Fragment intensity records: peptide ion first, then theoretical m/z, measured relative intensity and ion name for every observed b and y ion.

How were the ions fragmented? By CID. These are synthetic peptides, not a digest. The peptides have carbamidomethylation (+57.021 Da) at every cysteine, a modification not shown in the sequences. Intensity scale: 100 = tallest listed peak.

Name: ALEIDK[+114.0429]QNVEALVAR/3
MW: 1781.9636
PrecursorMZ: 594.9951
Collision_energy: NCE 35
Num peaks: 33
175.119 1 y1
185.128 10 b2
229.658 2 y4²⁺
246.156 9 y2
314.171 17 b3
329.698 2 y6²⁺
345.224 24 y3
379.232 5 y7²⁺
427.255 14 b4
436.253 5 y8²⁺
456.743 3 b7²⁺
458.309 26 y4
500.283 9 y9²⁺
513.764 14 b8²⁺
529.346 50 y5
542.282 10 b5
563.299 40 b9²⁺
621.352 9 y10²⁺
627.820 16 b10²⁺
658.388 100 y6
663.338 13 b11²⁺
678.865 31 y11²⁺
719.880 12 b12²⁺
735.407 33 y12²⁺
757.457 10 y7
769.415 12 b13²⁺
784.420 8 b6
799.928 56 y13²⁺
804.933 1 b14²⁺
871.500 5 y8
912.479 7 b7
1026.521 4 b8
1125.590 3 b9

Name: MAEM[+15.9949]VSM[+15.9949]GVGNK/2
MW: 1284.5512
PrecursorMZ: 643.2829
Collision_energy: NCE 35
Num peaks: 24
203.085 4 b2
261.156 6 y2
318.177 56 y3
332.127 11 b3
354.671 1 y7²⁺
404.205 1 y8²⁺
417.246 6 y4
474.267 29 y5
477.723 4 y9²⁺
479.163 17 b4
542.244 30 y10²⁺
578.231 54 b5
621.302 26 y6
665.263 7 b6
708.334 100 y7
807.403 31 y8
812.299 13 b7
869.320 6 b8
954.438 25 y9
968.389 62 b9
1025.410 8 b10
1083.481 12 y10
1139.453 10 b11
1154.518 4 y11

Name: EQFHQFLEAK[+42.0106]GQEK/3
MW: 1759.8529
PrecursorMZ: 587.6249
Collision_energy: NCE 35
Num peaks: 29
258.108 3 b2
276.155 4 y2
316.174 7 y5²⁺
351.693 15 y6²⁺
404.214 4 y3
409.185 2 b6²⁺
416.214 13 y7²⁺
461.235 100 y4
465.727 17 b7²⁺
472.756 9 y8²⁺
530.248 19 b8²⁺
542.236 1 b4
546.290 2 y9²⁺
565.767 14 b9²⁺
610.320 1 y10²⁺
631.341 38 y5
650.820 52 b10²⁺
670.294 5 b5
679.330 6 b11²⁺
702.378 48 y6
743.360 7 b12²⁺
752.383 9 y12²⁺
807.881 17 b13²⁺
817.363 4 b6
831.421 54 y7
930.447 7 b7
944.505 4 y8
1059.489 3 b8
1130.526 10 b9

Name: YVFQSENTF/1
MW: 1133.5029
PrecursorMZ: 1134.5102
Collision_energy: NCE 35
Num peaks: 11
410.207 2 b3
510.219 2 y4
538.266 15 b4
597.251 7 y5
625.298 15 b5
725.310 13 y6
754.341 28 b6
868.384 35 b7
872.378 39 y7
969.431 100 b8
971.447 1 y8

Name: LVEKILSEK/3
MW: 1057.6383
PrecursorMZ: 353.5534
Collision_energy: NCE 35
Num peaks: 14
147.113 1 y1
213.160 16 b2
238.639 2 y4²⁺
295.181 2 y5²⁺
342.202 1 b3
359.229 2 y6²⁺
363.187 7 y3
423.750 100 y7²⁺
456.774 2 b8²⁺
470.297 1 b4
473.284 40 y8²⁺
476.271 5 y4
583.381 2 b5
589.356 3 y5

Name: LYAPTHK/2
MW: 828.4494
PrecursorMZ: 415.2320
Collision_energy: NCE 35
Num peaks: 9
277.155 43 b2
284.172 1 y2
348.192 14 b3
358.690 7 y6²⁺
385.219 2 y3
482.272 33 y4
553.309 100 y5
683.351 3 b6
716.373 11 y6

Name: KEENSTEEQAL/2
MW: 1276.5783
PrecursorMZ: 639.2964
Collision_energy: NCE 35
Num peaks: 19
203.139 11 y2
258.145 2 b2
331.198 5 y3
387.187 5 b3
460.240 11 y4
474.201 5 b8²⁺
501.230 7 b4
538.231 23 b9²⁺
573.749 100 b10²⁺
588.262 9 b5
589.283 9 y5
689.310 12 b6
690.330 12 y6
777.362 9 y7
818.353 22 b7
891.405 8 y8
947.395 17 b8
1075.454 28 b9
1146.491 4 b10

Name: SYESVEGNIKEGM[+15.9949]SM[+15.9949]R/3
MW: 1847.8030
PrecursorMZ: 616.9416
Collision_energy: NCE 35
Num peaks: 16
251.103 12 b2
380.145 6 b3
435.694 3 y7²⁺
467.177 3 b4
492.236 3 y8²⁺
549.258 4 y9²⁺
556.222 1 y4
566.246 5 b5
577.768 18 y10²⁺
642.290 30 y11²⁺
691.824 14 y12²⁺
695.288 3 b6
735.340 38 y13²⁺
742.286 2 y6
799.861 100 y14²⁺
979.437 1 b9

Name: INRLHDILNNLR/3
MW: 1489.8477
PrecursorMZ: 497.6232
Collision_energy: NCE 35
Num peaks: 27
175.119 4 y1
201.627 5 y3²⁺
228.134 2 b2
249.163 1 b4²⁺
258.648 1 y4²⁺
288.203 5 y2
315.190 3 y5²⁺
317.693 25 b5²⁺
371.732 2 y6²⁺
375.206 92 b6²⁺
384.235 9 b3
402.246 9 y3
431.748 100 b7²⁺
488.290 62 b8²⁺
516.289 63 y4
545.312 10 b9²⁺
554.317 2 y9²⁺
602.333 4 b10²⁺
629.373 84 y5
632.368 11 y10²⁺
634.378 13 b5
658.875 4 b11²⁺
689.389 26 y11²⁺
742.457 27 y6
749.405 15 b6
857.484 19 y7
862.489 4 b7

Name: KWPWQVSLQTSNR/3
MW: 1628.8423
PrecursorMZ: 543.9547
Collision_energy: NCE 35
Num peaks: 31
175.119 2 y1
289.162 4 y2
303.154 4 y5²⁺
315.182 4 b2
359.696 4 y6²⁺
363.690 8 b5²⁺
376.194 15 y3
403.212 4 y7²⁺
412.234 2 b3
413.224 17 b6²⁺
452.746 10 y8²⁺
456.740 15 b7²⁺
477.242 25 y4
513.282 40 b8²⁺
516.775 100 y9²⁺
577.311 19 b9²⁺
598.314 4 b4
605.300 23 y5
609.815 4 y10²⁺
627.835 12 b10²⁺
658.341 6 y11²⁺
671.351 8 b11²⁺
718.384 6 y6
726.372 6 b5
728.373 4 b12²⁺
751.381 4 y12²⁺
805.416 8 y7
825.441 6 b6
904.485 4 y8
912.473 4 b7
1025.557 4 b8

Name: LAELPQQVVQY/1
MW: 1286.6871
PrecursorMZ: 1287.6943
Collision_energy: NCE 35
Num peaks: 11
524.308 5 b5
636.335 5 y5
652.366 4 b6
764.394 1 y6
780.425 12 b7
861.446 100 y7
879.493 64 b8
974.531 21 y8
978.562 71 b9
1103.573 5 y9
1106.620 77 b10

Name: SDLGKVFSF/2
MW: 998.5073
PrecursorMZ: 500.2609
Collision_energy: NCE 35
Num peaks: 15
166.086 20 y1
203.066 22 b2
253.118 37 y2
316.150 24 b3
373.172 7 b4
399.231 45 y7²⁺
400.187 27 y3
417.721 7 b8²⁺
456.745 2 y8²⁺
600.335 11 b6
627.350 11 y5
684.372 100 y6
747.404 44 b7
797.456 65 y7
834.436 34 b8

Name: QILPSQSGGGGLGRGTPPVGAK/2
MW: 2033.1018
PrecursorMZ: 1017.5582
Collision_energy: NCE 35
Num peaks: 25
471.293 4 y5
555.325 2 y12²⁺
568.345 37 y6
684.373 4 y16²⁺
726.414 6 y8
748.402 8 y17²⁺
754.409 2 b7
791.918 2 y18²⁺
840.445 100 y19²⁺
896.987 43 y20²⁺
925.474 4 b10
939.537 6 y10
944.505 16 b21²⁺
953.529 18 y21²⁺
982.495 4 b11
1095.579 2 b12
1109.643 4 y12
1166.664 2 y13
1223.686 4 y14
1280.707 8 y15
1308.702 2 b14
1367.739 6 y16
1466.771 33 b16
1679.882 20 y19
1759.945 4 b19